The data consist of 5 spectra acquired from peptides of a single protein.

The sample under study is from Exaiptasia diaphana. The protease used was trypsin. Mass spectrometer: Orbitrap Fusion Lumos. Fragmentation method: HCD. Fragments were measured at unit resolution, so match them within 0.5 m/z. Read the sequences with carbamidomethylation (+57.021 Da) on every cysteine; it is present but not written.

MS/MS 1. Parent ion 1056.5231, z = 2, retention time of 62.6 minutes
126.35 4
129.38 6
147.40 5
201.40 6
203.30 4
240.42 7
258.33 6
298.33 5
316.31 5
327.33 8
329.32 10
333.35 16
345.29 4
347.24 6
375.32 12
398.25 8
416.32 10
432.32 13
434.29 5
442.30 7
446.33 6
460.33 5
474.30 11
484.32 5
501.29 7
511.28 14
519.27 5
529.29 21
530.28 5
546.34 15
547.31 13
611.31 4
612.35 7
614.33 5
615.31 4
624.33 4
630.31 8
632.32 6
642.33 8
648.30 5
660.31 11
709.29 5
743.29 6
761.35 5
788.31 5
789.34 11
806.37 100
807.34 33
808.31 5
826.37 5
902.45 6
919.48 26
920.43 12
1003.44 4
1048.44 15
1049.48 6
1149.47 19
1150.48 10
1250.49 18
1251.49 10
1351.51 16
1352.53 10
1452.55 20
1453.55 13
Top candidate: ISDSGSITTTTELPYNVGEK
How sure: 99%
Peak annotations:
- 333.35: y3
- 375.32: a4
- 432.32: y4
- 442.30: b5-H2O
- 460.33: b5
- 519.27: a6
- 529.29: b6-H2O or y5-NH3
- 546.34: y5
- 632.32: a7
- 642.33: b7-H2O
- 660.31: b7
- 709.29: y6
- 743.29: b8-H2O
- 761.35: b8
- 788.31: y7-H2O
- 789.34: y7-NH3
- 806.37: y7
- 807.34: y7 13C
- 902.45: y8-NH3
- 919.48: y8
- 920.43: y8 13C
- 1048.44: y9
- 1049.48: y9 13C
- 1149.47: y10
- 1150.48: y10 13C
- 1250.49: y11
- 1251.49: y11 13C
- 1351.51: y12
- 1352.53: y12 13C
- 1452.55: y13
- 1453.55: y13 13C

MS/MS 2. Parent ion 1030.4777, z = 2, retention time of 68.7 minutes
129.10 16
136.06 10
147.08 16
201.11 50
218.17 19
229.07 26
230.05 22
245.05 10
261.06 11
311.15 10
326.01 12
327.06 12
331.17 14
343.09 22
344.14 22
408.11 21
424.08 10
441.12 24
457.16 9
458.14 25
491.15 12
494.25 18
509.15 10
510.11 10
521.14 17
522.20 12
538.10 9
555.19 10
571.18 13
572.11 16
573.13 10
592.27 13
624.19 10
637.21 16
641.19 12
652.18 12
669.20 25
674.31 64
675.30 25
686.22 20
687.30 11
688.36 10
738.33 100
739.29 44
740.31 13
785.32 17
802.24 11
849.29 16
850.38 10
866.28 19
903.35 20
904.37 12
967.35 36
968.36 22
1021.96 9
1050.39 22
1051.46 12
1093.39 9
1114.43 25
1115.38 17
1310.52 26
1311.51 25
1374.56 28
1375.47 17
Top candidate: DINDNNPYFTQPM[Oxidation]YLAK
How sure: 99%
Peak annotations:
- 129.10: y1-H2O
- 136.06: imm. Y
- 147.08: y1
- 201.11: a2
- 218.17: y2
- 229.07: b2
- 326.01: b3-NH3
- 331.17: y3
- 343.09: b3
- 441.12: b4-NH3
- 458.14: b4
- 494.25: y4
- 555.19: b5-NH3
- 572.11: b5
- 641.19: y5
- 669.20: b6-NH3
- 686.22: b6
- 687.30: b6 13C
- 738.33: y6
- 739.29: y6 13C
- 866.28: y7
- 967.35: y8
- 968.36: y8 13C
- 1093.39: b9
- 1114.43: y9
- 1115.38: y9 13C
- 1374.56: y11
- 1375.47: y11 13C

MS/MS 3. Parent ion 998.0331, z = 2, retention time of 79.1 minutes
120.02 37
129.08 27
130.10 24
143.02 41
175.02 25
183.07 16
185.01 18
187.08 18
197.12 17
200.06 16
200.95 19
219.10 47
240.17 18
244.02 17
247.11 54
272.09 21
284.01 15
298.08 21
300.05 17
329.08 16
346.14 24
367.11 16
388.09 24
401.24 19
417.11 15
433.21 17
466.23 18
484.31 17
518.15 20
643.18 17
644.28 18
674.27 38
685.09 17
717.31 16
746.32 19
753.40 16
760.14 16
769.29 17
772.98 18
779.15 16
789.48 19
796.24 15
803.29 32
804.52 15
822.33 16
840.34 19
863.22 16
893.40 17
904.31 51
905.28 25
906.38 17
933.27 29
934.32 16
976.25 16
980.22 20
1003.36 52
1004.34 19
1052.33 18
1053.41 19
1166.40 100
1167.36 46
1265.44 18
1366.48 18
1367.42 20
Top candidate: FVVSPVTVYVTEGVTAGNR
How sure: 99%
Peak annotations:
- 175.02: y1
- 219.10: a2
- 247.11: b2
- 272.09: y2-NH3
- 329.08: y3-NH3 or b3-NH3
- 346.14: b3 or y3
- 417.11: y4
- 433.21: b4
- 518.15: y5
- 674.27: y7
- 803.29: y8
- 904.31: y9
- 905.28: y9 13C
- 1003.36: y10
- 1004.34: y10 13C
- 1166.40: y11
- 1167.36: y11 13C
- 1265.44: y12
- 1366.48: y13

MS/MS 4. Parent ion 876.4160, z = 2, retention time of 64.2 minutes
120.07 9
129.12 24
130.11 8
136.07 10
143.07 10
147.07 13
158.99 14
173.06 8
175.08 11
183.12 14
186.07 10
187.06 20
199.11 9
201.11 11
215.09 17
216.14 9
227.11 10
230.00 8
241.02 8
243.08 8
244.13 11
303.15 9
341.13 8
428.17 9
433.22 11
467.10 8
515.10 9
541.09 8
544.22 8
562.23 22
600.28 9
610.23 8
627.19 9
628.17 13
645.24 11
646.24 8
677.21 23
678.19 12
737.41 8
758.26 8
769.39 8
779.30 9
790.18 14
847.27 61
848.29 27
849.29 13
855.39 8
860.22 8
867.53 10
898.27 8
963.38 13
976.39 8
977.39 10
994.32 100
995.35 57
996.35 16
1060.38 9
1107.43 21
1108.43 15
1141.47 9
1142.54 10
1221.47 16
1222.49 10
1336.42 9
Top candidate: ISSGADNIFGLDENSGR
How sure: 99%
Peak annotations:
- 120.07: imm. F
- 173.06: a2
- 175.08: y1
- 183.12: b2-H2O
- 201.11: b2
- 433.22: y4
- 544.22: y5-H2O
- 562.23: y5
- 627.19: b7-H2O
- 628.17: b7-NH3
- 645.24: b7
- 677.21: y6
- 678.19: y6 13C
- 758.26: b8
- 790.18: y7
- 847.27: y8
- 848.29: y8 13C
- 867.53: precursor-H2O^2
- 976.39: y9-H2O
- 977.39: y9-NH3
- 994.32: y9
- 995.35: y9 13C
- 1107.43: y10
- 1108.43: y10 13C
- 1221.47: y11
- 1222.49: y11 13C
- 1336.42: y12

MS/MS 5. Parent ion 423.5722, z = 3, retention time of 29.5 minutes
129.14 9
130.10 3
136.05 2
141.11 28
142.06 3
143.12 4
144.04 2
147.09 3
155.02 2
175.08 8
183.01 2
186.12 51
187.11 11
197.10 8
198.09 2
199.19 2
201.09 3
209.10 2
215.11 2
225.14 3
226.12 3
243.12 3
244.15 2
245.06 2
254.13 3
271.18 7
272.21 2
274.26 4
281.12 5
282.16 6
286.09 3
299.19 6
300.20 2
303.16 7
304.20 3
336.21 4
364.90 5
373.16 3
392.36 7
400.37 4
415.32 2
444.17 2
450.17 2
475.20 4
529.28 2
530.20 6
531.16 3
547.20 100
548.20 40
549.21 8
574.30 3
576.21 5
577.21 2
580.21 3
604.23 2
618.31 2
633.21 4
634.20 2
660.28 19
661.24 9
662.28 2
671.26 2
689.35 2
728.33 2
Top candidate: QLEVAGPVGDKR
How sure: 99%
Peak annotations:
- 175.08: y1
- 186.12: b3^2
- 303.16: y2
- 336.21: y6^2
- 475.20: y4
- 574.30: y5
- 728.33: y7

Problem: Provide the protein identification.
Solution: Uncharacterized protein (A0A913X7I8).